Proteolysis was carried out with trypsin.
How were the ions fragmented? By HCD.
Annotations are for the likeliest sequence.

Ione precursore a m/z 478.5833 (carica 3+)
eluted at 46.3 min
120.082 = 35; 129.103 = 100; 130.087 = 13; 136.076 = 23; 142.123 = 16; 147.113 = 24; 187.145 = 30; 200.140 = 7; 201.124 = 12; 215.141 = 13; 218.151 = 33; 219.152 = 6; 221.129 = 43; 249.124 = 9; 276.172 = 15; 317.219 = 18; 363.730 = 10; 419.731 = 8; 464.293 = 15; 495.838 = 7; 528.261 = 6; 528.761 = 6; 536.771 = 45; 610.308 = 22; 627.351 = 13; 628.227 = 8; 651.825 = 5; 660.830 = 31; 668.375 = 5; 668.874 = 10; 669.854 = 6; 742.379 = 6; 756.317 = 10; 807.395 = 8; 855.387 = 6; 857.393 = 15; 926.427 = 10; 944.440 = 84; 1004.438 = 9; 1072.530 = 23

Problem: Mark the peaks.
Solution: y1+ +K 147.113 | y2+ +A 218.151 | y3+ +V 317.219 | y4+ +F 464.293 | y5+ +Y 627.351 | y6+ +D 742.379 | y7+ +D 857.393 | y8+ +S 944.440 | y9+ +K 1072.530 | y9++ 536.771 | y10++ +F 610.308 | y11++ +T 660.830 | b2+ +IT 215.141 | b7+ 807.395 | y1-H2O+ 129.103 | y1-NH3+ 130.087 | y2-H2O+ 200.140 | y2-NH3+ 201.124 | y8-H2O+ 926.427 | y9-NH3++ 528.261 | y11-H2O++ 651.825 | a2+ 187.145 | internal-TF-CO 221.129 | internal-TF 249.124 | internal-FK 276.172 | F immonium 120.082 | Y immonium 136.076 | y9-NH3++ iso1 528.761

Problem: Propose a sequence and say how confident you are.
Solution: ITFKSDDYFVAK
Assignment confidence: 99%
Alternatives: none close

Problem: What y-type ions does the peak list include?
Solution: y1, y2, y3, y4, y5, y6, y7, y8, y9, y10 and y11.

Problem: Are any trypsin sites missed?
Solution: 1 skipped, after K4.

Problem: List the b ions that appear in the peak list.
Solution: b2 and b7.

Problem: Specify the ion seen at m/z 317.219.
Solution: m/z 317.219 corresponds to y3+, i.e. the last 3 residues (VAK), charge 1+.